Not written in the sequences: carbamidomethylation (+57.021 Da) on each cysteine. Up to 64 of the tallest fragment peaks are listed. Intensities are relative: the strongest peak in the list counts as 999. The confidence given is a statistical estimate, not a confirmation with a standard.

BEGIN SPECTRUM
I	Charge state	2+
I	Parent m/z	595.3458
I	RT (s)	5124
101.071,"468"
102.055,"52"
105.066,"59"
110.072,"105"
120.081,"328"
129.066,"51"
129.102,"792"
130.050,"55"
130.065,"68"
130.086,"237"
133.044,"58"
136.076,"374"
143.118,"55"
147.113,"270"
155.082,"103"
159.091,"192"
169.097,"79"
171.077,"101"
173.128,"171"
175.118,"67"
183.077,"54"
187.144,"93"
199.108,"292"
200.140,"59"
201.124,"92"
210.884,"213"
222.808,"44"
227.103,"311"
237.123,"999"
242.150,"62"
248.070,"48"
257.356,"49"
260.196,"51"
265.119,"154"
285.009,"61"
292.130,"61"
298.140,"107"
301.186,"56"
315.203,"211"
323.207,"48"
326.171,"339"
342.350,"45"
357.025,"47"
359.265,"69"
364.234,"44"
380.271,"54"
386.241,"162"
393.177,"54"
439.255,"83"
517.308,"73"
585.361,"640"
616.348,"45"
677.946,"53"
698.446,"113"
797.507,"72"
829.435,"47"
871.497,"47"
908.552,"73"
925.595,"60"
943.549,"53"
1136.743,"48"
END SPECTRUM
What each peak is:
- y_1 +K, 147.113
- y_2 +I, 260.196
- y_3 +V, 359.265
- y_5 +PE, 585.361
- y_6 +I, 698.446
- y_7 +V, 797.507
- b_2 +TY, 265.119
- b_3 +Q, 393.177
- y_1-18, 129.102
- y_1-17, 130.086
- y_8-17, 908.552
- a_2, 237.123
- int PEV, 326.171
- int VIPE, 439.255
- imm. Q, 101.071
- imm. E, 102.055
- imm. Y, 136.076
Leading candidate: TYQVIPEVIK
ID confidence: near certain, 99%
Modifications: none
Chemical formula: C56H92N12O16
Calculated mass: 1188.6754 Da
Precursor error: +1.4 ppm
Intensity explained: 54%
Backbone bonds with an ion: 7 of 9
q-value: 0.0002
Source protein: Eukaryotic translation initiation factor 3 subunit L (EIF3L, Q9Y262)
Position in protein: 44-53
Termini: one end was not made by the enzyme

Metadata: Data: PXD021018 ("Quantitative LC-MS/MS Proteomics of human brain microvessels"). Species: Homo sapiens. Conditions of this sample: material: brain microvessels; extract: tryptic peptides (FASP). Digestion was done with trypsin. Peptides were fragmented with HCD and the spectra were recorded on Q Exactive HF.